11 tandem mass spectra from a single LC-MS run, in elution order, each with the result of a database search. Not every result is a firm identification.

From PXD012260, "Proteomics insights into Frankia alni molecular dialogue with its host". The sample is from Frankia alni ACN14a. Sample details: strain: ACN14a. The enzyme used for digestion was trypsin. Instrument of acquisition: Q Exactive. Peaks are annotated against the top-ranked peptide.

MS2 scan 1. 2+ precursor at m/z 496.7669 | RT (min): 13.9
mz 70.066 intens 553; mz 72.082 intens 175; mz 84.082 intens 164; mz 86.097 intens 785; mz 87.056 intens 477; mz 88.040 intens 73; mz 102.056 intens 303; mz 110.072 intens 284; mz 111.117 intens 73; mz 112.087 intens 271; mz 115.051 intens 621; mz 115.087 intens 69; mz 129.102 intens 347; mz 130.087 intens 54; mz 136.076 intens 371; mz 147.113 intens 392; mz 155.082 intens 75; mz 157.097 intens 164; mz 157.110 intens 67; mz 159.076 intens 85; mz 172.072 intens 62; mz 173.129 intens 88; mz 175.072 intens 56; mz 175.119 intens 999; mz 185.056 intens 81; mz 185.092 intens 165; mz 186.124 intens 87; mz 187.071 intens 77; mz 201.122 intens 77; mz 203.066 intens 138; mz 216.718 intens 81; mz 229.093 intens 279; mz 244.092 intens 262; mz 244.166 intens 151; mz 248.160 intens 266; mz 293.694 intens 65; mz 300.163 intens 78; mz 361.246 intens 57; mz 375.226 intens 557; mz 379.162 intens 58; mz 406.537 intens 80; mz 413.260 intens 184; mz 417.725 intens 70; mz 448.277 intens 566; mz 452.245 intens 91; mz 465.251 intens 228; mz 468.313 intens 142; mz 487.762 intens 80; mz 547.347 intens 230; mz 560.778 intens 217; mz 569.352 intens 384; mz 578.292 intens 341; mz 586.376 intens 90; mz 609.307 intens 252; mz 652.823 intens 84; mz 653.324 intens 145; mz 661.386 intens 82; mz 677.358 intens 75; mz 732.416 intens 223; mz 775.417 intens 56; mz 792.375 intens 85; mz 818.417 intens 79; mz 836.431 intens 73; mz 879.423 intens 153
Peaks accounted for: 175.119 (y1); 586.376 (y5); 293.694 (y5^2); 375.226 (y6^2); 115.051 (b2); 244.092 (b3); 818.417 (b8); 157.110 (y1-H2O); 413.260 (y3-NH3); 569.352 (y5-NH3); 732.416 (y6-NH3); 87.056 (a2); 487.762 (p-H2O^2); 72.082 (V immonium); 102.056 (E immonium); 112.087 (R-NH3 immonium); 136.076 (Y immonium)
Matches:
1) GGEYGVVRR | 0.55

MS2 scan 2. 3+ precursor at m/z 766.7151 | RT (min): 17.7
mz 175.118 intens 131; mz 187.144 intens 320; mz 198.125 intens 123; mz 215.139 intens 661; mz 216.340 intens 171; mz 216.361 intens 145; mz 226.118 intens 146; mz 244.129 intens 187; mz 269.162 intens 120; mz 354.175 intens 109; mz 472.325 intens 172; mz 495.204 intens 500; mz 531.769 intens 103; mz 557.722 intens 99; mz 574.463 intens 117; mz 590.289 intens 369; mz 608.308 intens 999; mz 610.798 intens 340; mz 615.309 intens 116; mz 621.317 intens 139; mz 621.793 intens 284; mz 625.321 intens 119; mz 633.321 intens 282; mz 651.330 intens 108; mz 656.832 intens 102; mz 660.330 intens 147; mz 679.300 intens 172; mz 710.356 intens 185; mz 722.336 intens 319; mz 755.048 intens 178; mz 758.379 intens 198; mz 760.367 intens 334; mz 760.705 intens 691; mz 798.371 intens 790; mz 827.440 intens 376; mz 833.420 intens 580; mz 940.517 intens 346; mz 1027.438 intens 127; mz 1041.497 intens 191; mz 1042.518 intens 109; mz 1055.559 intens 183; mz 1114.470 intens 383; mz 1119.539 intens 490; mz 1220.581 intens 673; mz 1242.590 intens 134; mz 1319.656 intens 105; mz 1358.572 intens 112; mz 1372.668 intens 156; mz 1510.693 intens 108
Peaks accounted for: 269.162 (y2); 798.371 (y8); 1041.497 (y10); 621.317 (y12^2); 656.832 (y13^2); 833.420 (y17^2); 633.321 (b6); 1372.668 (b14); 198.125 (b2-H2O); 615.309 (b6-H2O); 760.705 (p-H2O^3); 226.118 (internal PAG)
Matches:
1) KSNTTTPAGQASLDKPNSGSSLH | 0.90
Order not fixed by the main ion series: K1-T6, P7-Q10, S12-L13, P16-S21, L22-H23

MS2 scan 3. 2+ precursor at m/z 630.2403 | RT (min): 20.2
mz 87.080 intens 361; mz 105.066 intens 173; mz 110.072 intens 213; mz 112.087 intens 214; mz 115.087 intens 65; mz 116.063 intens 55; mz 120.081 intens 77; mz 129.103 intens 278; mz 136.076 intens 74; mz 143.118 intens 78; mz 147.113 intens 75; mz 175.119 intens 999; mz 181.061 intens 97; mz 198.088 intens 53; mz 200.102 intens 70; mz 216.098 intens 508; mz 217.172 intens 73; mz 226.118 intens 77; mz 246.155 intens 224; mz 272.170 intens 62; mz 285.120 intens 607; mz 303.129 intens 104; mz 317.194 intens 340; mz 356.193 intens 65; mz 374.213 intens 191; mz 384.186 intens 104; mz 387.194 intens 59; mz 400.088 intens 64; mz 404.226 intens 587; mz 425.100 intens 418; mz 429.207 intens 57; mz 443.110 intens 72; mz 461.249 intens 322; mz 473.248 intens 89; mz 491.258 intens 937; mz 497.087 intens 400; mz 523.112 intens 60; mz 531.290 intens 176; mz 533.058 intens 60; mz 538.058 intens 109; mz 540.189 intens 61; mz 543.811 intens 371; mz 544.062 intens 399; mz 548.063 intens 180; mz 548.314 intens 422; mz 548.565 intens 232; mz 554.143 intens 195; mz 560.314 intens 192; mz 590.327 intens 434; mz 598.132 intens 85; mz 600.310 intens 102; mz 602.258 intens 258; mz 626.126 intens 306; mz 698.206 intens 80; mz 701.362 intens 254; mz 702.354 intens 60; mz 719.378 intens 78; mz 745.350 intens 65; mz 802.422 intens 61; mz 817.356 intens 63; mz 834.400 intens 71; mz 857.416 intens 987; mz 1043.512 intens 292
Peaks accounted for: none made
Matches: unidentified

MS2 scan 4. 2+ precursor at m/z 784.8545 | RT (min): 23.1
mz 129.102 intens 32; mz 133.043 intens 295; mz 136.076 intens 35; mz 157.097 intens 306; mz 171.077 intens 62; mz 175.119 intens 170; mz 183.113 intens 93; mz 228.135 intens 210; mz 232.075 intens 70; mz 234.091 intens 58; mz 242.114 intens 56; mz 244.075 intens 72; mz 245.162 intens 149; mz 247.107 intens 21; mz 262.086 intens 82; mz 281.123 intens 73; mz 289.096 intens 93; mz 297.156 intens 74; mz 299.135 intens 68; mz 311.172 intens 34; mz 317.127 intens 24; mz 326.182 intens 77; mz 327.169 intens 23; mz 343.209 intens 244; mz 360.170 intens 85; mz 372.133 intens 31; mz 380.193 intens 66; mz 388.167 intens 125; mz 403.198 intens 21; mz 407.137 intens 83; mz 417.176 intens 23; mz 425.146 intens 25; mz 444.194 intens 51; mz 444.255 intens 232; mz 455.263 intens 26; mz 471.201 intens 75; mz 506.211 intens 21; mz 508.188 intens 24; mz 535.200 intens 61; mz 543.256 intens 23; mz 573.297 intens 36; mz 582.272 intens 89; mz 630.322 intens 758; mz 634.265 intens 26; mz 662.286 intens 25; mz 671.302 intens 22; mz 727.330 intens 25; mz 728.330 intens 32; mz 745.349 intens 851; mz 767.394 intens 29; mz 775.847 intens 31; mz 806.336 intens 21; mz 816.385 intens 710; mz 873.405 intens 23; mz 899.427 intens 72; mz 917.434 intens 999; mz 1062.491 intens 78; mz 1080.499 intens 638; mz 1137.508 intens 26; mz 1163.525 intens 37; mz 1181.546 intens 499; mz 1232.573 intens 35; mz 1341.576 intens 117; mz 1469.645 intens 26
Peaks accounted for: none made
Matches: no peptide assigned

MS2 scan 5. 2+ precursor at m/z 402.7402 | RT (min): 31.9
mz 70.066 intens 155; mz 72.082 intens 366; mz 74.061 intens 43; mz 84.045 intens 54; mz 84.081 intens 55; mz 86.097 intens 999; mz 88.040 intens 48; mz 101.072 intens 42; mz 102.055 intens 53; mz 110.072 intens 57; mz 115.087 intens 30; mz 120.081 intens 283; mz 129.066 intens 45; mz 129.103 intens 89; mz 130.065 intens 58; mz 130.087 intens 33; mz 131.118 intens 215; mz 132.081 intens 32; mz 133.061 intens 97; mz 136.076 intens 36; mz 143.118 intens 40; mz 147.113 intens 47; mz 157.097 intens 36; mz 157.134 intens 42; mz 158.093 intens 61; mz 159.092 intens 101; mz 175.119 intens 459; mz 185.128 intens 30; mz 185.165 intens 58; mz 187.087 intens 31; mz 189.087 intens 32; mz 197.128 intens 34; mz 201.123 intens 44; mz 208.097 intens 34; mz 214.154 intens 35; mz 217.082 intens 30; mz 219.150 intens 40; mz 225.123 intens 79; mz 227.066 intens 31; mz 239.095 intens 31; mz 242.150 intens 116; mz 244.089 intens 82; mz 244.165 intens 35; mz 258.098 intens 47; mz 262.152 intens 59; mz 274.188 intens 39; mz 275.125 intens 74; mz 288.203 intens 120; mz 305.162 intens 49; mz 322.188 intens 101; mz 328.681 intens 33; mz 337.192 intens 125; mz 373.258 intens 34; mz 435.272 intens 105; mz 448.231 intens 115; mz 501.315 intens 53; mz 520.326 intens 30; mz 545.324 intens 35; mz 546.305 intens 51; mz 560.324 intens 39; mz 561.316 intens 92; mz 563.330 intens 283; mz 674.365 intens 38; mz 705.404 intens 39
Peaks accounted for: 175.119 (y1); 274.188 (y2); 501.315 (y4); 705.404 (y6); 157.097 (b2); 158.093 (y1-NH3); 129.103 (a2); 72.082 (V immonium); 84.045 (Q-NH3 immonium); 101.072 (Q immonium); 120.081 (F immonium)
Matches:
1) VGFVQVR | 0.65

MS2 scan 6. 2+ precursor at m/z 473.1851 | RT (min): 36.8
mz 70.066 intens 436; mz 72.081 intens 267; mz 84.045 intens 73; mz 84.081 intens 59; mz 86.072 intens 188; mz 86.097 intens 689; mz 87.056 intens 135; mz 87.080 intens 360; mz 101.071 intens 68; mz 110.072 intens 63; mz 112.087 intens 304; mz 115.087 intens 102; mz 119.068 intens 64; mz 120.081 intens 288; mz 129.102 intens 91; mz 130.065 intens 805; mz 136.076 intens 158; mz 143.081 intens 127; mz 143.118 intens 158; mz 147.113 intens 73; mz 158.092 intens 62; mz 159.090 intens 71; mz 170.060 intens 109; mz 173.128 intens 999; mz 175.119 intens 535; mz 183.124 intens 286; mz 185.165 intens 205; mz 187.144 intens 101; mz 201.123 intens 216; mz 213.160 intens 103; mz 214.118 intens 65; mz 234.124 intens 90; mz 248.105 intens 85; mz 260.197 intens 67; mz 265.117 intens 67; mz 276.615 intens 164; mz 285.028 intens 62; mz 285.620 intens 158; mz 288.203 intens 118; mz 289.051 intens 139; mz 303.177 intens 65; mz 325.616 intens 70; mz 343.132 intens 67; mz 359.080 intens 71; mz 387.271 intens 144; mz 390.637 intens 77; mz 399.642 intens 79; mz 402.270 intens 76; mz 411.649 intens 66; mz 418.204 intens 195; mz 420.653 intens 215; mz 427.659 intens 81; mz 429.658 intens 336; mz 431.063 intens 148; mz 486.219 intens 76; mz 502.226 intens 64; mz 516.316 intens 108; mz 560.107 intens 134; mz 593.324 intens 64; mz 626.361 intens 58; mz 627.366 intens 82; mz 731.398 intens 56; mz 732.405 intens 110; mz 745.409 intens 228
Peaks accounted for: none made
Matches: no peptide assigned

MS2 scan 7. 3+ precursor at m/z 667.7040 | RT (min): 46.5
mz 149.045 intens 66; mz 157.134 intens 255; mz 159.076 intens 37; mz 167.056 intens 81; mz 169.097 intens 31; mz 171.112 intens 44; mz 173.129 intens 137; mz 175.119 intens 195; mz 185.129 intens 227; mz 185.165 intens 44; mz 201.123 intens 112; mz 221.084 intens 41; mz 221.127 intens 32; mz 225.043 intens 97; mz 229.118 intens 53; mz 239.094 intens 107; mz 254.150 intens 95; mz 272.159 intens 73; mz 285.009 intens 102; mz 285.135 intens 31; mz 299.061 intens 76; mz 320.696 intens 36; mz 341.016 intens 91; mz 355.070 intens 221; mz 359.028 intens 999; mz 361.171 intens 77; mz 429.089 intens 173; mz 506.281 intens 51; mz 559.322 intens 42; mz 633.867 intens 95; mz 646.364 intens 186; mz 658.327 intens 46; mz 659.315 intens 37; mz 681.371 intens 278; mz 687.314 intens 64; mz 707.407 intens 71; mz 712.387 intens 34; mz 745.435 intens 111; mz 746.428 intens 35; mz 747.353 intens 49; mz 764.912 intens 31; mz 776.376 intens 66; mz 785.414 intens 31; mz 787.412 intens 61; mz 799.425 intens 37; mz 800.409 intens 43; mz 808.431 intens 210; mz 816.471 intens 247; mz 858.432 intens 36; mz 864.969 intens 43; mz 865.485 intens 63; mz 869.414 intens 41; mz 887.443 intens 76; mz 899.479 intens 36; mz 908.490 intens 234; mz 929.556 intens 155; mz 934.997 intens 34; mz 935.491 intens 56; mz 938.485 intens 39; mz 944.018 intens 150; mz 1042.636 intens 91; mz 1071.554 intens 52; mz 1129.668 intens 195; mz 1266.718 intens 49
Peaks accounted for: none made
Matches: no confident match

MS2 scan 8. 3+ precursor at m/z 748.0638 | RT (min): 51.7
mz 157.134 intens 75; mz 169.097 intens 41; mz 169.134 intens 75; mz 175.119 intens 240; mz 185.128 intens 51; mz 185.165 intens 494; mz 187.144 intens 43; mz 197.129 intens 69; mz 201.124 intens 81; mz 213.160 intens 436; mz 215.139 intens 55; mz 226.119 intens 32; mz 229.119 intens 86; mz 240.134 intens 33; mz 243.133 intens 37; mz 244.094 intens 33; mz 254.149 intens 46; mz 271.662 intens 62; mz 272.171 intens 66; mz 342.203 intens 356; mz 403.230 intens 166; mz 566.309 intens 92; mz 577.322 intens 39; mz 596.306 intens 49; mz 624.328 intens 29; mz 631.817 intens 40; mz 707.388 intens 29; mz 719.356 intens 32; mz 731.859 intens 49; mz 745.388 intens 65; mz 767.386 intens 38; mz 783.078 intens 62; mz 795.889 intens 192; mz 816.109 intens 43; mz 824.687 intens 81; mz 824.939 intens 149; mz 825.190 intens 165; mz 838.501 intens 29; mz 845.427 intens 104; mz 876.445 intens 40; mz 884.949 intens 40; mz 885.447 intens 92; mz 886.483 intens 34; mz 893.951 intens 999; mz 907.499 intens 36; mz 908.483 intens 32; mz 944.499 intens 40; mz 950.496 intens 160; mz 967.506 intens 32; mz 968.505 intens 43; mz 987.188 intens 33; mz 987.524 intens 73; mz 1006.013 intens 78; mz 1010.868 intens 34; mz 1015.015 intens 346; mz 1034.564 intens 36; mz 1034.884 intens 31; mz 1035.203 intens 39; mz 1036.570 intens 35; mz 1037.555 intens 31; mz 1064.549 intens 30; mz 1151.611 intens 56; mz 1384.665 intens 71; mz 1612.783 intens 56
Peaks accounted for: none made
Matches: not identified

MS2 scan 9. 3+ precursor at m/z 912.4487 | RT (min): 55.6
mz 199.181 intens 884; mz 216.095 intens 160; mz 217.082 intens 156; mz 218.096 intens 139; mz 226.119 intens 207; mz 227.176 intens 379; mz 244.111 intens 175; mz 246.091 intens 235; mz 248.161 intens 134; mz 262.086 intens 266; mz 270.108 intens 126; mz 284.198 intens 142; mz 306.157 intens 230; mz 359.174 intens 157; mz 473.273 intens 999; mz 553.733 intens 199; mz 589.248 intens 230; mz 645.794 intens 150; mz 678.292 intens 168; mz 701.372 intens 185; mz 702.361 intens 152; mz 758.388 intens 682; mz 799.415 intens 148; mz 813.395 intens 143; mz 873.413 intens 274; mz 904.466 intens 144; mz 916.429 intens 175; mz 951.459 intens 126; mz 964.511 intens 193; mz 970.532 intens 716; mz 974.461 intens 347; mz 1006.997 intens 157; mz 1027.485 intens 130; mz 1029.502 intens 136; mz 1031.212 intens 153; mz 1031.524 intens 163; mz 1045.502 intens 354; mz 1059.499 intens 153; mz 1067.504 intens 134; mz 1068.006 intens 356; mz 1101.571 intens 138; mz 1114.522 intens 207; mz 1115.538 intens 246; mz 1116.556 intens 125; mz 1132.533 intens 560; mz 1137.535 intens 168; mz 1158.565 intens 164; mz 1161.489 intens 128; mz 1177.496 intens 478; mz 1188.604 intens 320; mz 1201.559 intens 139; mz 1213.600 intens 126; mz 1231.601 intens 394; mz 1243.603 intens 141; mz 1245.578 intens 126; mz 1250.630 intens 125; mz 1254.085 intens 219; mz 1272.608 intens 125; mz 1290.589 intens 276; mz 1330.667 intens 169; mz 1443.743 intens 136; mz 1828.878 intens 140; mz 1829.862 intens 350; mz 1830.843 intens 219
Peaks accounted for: none made
Matches: no confident match
A peptide near this m/z would explain some peaks: NMITGAAQM(ox)DGAILVVSATDGPMPQTK [z=3] - 246.091 (b2); 248.161 (y2); 359.174 (b3); 473.273 (y4); 758.388 (y7); 873.413 (y8); 974.461 (y9); 1045.502 (y10); 1132.533 (y11); 1177.496 (b12); 1231.601 (y12); 1290.589 (b13); 1330.667 (y13); 1443.743 (y14)

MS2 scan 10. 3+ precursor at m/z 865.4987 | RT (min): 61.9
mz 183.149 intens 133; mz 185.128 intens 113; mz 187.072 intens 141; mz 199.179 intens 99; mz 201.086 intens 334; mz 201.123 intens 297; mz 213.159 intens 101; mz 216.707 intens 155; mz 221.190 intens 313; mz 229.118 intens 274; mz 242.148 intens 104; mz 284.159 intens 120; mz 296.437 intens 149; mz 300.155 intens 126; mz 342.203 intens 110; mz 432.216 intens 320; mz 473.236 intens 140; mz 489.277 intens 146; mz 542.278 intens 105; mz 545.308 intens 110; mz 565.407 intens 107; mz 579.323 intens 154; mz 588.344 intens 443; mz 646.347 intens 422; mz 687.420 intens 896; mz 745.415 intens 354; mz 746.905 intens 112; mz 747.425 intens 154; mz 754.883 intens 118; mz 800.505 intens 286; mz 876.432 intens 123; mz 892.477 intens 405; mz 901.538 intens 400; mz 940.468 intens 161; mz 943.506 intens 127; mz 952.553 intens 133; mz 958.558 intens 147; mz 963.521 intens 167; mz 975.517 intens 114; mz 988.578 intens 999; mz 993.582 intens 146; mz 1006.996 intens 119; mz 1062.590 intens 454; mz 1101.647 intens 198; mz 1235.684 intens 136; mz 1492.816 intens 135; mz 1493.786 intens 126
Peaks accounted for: none made
Matches: not identified

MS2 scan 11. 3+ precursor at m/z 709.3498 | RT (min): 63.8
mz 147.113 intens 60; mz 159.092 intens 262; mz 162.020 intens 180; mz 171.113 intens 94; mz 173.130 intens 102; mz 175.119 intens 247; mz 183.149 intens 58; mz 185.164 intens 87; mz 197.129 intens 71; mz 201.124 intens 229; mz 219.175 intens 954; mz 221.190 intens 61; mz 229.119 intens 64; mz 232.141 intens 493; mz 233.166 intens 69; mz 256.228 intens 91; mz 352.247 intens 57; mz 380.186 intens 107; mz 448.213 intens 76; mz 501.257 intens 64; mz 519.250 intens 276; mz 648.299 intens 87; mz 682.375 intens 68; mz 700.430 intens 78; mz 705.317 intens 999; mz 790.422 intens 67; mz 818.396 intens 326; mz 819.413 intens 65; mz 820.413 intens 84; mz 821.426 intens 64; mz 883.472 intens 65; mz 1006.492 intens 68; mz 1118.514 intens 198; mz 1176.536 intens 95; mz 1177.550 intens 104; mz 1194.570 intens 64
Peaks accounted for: none made
Matches: none found